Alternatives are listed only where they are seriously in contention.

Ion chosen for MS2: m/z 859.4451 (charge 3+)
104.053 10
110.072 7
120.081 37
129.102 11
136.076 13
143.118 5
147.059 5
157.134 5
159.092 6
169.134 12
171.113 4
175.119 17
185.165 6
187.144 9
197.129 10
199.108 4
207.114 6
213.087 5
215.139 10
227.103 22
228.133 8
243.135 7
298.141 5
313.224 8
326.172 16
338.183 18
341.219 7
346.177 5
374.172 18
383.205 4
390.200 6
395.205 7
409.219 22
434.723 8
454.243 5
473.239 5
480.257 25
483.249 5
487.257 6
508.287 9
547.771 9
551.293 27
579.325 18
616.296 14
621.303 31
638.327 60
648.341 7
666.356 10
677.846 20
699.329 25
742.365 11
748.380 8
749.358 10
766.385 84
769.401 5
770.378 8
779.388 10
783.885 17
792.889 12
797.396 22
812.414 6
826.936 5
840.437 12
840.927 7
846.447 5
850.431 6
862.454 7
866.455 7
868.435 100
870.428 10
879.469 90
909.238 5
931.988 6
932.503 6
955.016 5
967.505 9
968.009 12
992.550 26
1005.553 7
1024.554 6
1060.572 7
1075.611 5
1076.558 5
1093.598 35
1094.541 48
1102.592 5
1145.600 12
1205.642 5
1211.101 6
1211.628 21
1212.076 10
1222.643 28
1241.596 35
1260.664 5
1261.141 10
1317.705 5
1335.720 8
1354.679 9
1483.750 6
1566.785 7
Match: HSGLLASMAPEFLETLLQSAAAYR (99%)
Modifications: none; Protein: DUF2851 family protein (Amuc_1121, B2UR62); Location: 169-192; Protein's organism: Akkermansia muciniphila; Residues whose order the peaks leave open: H1-L4
What each peak is:
imm(M) 104.053
imm(H) 110.072
imm(F) 120.081
imm(Y) 136.076
int. GL-CO 143.118
int. GL 171.113
y1 175.119
int. TL-CO 187.144
int. TL-H2O 197.129
int. PE-CO 199.108
int. TL 215.139
int. PE 227.103
int. LE 243.135
int. APE 298.141
y2 338.183
int. PEF 374.172
b8-H2O++ 390.200
b4 395.205
y3 409.219
b9++ 434.723
y4 480.257
b10++ 483.249
int. PEFL 487.257
b5 508.287
b11++ 547.771
y5 551.293
b6 579.325
int. PEFLE 616.296
b12++ 621.303
y6 638.327
b7-H2O 648.341
b7 666.356
b13++ 677.846
b14++ 742.365
y7-H2O 748.380
y7-NH3 749.358
y7 766.385
a8 769.401
b8-H2O 779.388
b15-H2O++ 783.885
b15++ 792.889
b8 797.396
b16-H2O++ 840.437
b9-H2O 850.431
b9 868.435
y8 879.469
y9 992.550
y10 1093.598
b11 1094.541
y23-NH3++ 1211.628
y11 1222.643
b12 1241.596
y12-H2O 1317.705
y12 1335.720
b13 1354.679

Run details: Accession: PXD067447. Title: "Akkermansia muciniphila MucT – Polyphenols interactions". In terms of species, the sample is from Akkermansia muciniphila ATCC BAA-835. The enzyme used for digestion was trypsin. Spectra were acquired by HCD fragmentation; the instrument was Orbitrap Exploris 480.